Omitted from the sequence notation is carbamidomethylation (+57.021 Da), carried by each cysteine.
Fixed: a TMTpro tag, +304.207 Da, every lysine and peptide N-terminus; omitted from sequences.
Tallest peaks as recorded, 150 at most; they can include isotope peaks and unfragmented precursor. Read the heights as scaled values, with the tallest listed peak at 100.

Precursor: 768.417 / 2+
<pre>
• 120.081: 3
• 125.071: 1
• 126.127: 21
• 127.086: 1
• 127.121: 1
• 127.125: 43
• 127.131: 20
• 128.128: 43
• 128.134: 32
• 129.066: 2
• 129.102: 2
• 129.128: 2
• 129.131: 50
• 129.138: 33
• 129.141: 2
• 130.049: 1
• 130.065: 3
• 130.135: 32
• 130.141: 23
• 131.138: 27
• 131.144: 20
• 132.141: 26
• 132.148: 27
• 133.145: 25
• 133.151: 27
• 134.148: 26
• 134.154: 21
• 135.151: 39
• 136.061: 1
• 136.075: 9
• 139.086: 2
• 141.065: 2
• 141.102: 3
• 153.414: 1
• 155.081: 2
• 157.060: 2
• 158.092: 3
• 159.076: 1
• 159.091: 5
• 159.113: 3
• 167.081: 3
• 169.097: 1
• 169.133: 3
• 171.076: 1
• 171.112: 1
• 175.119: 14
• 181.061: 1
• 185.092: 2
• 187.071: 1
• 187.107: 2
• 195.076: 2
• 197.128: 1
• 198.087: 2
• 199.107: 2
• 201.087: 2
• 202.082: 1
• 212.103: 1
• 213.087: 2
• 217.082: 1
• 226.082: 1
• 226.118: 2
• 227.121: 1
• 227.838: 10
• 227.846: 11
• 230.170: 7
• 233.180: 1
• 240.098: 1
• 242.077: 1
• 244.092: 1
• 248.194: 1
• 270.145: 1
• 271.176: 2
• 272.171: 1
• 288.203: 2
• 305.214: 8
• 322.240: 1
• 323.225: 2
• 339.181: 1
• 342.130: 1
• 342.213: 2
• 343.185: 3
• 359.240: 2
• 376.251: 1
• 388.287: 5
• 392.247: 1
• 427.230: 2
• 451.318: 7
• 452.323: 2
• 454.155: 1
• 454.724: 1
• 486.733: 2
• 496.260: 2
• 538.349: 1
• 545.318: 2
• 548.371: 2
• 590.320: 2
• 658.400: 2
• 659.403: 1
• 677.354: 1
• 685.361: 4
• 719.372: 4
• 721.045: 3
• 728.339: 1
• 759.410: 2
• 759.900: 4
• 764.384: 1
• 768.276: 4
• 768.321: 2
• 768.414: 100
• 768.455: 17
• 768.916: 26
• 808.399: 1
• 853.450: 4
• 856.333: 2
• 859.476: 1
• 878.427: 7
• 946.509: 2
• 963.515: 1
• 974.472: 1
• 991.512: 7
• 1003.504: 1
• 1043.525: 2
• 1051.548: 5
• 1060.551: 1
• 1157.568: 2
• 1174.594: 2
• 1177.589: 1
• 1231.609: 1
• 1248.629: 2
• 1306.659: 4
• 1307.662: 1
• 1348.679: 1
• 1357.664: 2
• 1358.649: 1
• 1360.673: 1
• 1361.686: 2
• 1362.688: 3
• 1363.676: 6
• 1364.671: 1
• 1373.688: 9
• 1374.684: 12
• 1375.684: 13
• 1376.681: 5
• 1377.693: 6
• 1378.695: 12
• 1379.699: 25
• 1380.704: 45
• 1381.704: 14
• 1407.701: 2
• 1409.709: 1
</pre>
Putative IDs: {"GNNSSNIWALR": "almost certain, 99%"}
Elemental formula: C60[13C]7H107N19[15N]2O20
Backbone bonds with an ion: 10 of 10
Protein match: Beta-adducin (ADD2, P35612)
Protein positions: 78-88
Peak assignments: 175.119 is y1 +R; 288.203 is y2 +L; 359.240 is y3 +A; 545.318 is y4 +W; 658.400 is y5 +I; 859.476 is y7 +SN; 946.509 is y8 +S; 1060.551 is y9 +N; 1174.594 is y10 +N; 590.320 is b3 +GNN; 677.354 is b4 +S; 764.384 is b5 +S; 878.427 is b6 +N; 991.512 is b7 +I; 1177.589 is b8 +W; 1248.629 is b9 +A; 158.092 is y1-NH3; 271.176 is y2-NH3; 342.213 is y3-NH3; 1043.525 is y9-NH3; 1157.568 is y10-NH3; 1231.609 is b9-NH3; 963.515 is a7; 759.410 is precursor-H2O(2+); 759.900 is precursor-NH3(2+); 768.414 is precursor(2+); 159.091 is immonium W; 305.214 is intact tag; 126.127 is reporter ion; 127.121 is reporter ion; 127.125 is reporter ion; 127.131 is reporter ion; 128.128 is reporter ion; 128.134 is reporter ion; 129.128 is reporter ion; 129.131 is reporter ion; 129.138 is reporter ion; 129.141 is reporter ion; 130.135 is reporter ion; 130.141 is reporter ion; 131.138 is reporter ion; 131.144 is reporter ion; 132.141 is reporter ion; 132.148 is reporter ion; 133.145 is reporter ion; 133.151 is reporter ion; 134.148 is reporter ion; 134.154 is reporter ion; 135.151 is reporter ion; 659.403 is y5 M+1; 768.916 is precursor(2+) M+1

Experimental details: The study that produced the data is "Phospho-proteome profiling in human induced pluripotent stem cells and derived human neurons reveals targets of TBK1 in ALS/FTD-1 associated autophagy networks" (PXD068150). In terms of species, the sample is from Homo sapiens. Recorded for this sample: method: TMTpro 18-plex, Orbitrap HCD MS2. Cleavage enzyme: trypsin. The fragmentation method was HCD.